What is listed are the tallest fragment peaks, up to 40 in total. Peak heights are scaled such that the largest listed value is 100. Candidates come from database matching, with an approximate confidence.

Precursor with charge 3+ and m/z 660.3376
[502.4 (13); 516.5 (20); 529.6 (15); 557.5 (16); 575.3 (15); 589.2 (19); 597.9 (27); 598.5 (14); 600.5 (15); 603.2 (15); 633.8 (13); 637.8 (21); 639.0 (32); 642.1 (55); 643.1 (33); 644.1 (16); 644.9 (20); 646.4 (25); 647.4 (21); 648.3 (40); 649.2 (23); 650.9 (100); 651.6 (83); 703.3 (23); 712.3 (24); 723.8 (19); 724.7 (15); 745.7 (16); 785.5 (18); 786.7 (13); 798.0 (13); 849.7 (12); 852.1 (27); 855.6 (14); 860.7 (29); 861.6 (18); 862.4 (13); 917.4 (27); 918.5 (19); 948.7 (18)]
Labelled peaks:
557.5 → y5
785.5 → y7
948.7 → y8
516.5 → b9^2
597.9 → b10^2
860.7 → b15^2
Best hit: RQQEFGGDLYNNPSIIK [high]
Mods: none | Elemental formula: C87H135N25O28 | Theoretical neutral mass: 1977.9908 Da | Precursor error: +0.1 ppm | Share of listed intensity explained: 13% | Cleavages seen: 4 of 16 | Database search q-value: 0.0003 | Neutral mass: 1977.991 Da | Order not fixed by the main ion series: R1-L9, P13-I15, I16-K17

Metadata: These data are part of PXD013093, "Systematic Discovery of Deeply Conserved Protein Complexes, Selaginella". Organism: Selaginella moellendorffii. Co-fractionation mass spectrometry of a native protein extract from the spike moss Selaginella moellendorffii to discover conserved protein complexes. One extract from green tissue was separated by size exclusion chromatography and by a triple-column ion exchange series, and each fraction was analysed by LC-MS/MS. Recorded for this sample: run type: fraction series; material: green tissue; extract: native protein extract, size exclusion chromatography; fraction: SEC fraction 06. The digest was prepared with trypsin. Mass spectrometer used: Orbitrap Fusion Lumos. Expect fragment mass errors of up to 0.5 m/z.